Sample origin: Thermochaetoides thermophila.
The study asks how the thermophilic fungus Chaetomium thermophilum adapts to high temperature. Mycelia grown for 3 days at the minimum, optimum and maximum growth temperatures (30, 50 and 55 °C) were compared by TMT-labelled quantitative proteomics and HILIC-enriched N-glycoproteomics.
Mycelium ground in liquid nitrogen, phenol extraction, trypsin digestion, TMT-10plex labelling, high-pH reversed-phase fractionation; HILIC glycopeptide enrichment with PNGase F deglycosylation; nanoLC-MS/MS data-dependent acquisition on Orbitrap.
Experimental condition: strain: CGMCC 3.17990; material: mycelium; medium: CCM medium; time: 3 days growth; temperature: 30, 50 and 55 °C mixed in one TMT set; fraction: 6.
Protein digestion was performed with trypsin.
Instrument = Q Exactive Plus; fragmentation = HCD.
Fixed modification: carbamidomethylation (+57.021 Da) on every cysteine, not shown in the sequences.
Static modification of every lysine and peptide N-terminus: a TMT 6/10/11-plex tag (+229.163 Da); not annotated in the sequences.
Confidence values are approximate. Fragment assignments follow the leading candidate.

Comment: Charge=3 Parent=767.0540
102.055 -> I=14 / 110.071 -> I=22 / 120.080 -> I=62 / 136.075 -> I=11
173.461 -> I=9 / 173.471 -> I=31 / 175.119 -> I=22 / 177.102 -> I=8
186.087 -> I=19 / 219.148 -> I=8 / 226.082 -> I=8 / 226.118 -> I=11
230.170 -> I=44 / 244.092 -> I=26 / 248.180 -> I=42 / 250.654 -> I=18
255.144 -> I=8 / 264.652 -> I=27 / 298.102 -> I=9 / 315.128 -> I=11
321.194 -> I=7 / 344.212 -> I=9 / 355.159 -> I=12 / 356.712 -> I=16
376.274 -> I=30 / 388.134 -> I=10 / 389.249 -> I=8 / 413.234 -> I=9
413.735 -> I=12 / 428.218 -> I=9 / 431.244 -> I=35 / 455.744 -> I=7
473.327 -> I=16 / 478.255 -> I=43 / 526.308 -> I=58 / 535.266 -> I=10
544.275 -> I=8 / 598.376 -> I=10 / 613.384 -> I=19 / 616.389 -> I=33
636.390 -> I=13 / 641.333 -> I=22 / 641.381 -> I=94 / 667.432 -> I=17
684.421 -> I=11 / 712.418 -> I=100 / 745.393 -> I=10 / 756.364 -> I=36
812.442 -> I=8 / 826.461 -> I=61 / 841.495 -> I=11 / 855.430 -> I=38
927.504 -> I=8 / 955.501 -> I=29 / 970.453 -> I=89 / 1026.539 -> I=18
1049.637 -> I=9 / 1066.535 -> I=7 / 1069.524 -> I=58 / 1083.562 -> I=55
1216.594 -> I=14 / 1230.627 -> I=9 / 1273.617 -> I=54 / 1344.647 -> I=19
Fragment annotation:
- 175.119: y1 +R
- 389.249: y3 +TL
- 526.308: y4 +H
- 641.333: y5 +D
- 756.364: y6 +D
- 855.430: y7 +V
- 428.218: y7++
- 970.453: y8 +D
- 1069.524: y9 +V
- 535.266: y9++
- 1216.594: y10 +F
- 1273.617: y11 +G
- 1344.647: y12 +A
- 344.212: b1 +N
- 431.244: b2 +S
- 641.381: b4 +PL
- 712.418: b5 +A
- 826.461: b6 +N
- 955.501: b7 +E
- 1026.539: b8 +A
- 1083.562: b9 +G
- 1230.627: b10 +F
- 255.144: y4-NH3++
- 413.234: b2-H2O
- 1066.535: b9-NH3
- 613.384: a4
- 684.421: a5
- 927.504: a7
- 186.087: internal AN
- 226.082: internal NE-H2O
- 244.092: internal NE
- 315.128: internal ANE
- 102.055: immonium E
- 110.071: immonium H
- 120.080: immonium F
- 230.170: cleaved tag
Candidate sequences:
1. NSPLANEAGFVDVDDHTLR 99%
Modifications: only the fixed ones
Backbone bonds with an ion: 16 of 18
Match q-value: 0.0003
Protein match: FAD/NAD(P)-binding domain-containing protein (CTHT_0049480, G0SBA1)
Protein's organism: Chaetomium thermophilum
Order taken from the database: P3-L4, T17-L18